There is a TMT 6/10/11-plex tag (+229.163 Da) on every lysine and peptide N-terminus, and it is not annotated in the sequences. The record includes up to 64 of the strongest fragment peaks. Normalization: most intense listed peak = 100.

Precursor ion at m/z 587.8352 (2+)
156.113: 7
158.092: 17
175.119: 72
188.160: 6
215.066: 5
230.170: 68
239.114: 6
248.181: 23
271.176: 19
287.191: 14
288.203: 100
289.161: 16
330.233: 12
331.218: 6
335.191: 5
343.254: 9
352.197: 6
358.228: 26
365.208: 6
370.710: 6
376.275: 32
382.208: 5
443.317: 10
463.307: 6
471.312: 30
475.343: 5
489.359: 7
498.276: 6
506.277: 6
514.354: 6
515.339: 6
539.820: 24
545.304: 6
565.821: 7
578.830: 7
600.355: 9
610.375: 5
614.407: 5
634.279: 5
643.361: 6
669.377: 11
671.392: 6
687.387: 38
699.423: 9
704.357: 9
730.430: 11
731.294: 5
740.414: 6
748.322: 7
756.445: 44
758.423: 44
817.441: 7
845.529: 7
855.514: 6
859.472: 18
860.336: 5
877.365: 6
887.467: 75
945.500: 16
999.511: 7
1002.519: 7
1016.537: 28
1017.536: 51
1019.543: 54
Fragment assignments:
175.12 → y1 +R
288.20 → y2 +L
704.36 → y6
817.44 → y7 +I
287.19 → b1 +G
358.23 → b2 +A
471.31 → b3 +I
687.39 → b5 +DT
758.42 → b6 +A
887.47 → b7 +E
158.09 → y1-NH3
271.18 → y2-NH3
669.38 → b5-H2O
740.41 → b6-H2O
330.23 → a2
443.32 → a3
730.43 → a6
859.47 → a7
578.83 → prec-H2O²⁺
230.17 → cleaved tag
Peptide candidates:
* GAIDTAELR - confident
Mods: only the fixed ones
Theoretical neutral mass: 1173.6556 Da
Precursor error: +0.2 ppm
Bond coverage: 7 of 8
Protein match: LD35289p (Dmel\CG8003, Q9VTB0)
Species: Drosophila melanogaster
Precursor neutral mass: 1173.656 Da

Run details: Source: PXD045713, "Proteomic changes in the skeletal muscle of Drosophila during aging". The sample comes from Drosophila melanogaster. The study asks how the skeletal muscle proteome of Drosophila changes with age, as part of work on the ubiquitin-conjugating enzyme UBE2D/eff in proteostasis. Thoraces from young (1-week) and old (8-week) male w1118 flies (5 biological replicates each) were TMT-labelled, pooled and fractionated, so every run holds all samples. Sample conditions: run type: fraction series; strain: w1118; material: thorax (skeletal muscle), male; mixed conditions: age 1 week and 8 weeks; fraction: 6. Proteolysis: trypsin. Setup: Orbitrap Fusion, HCD.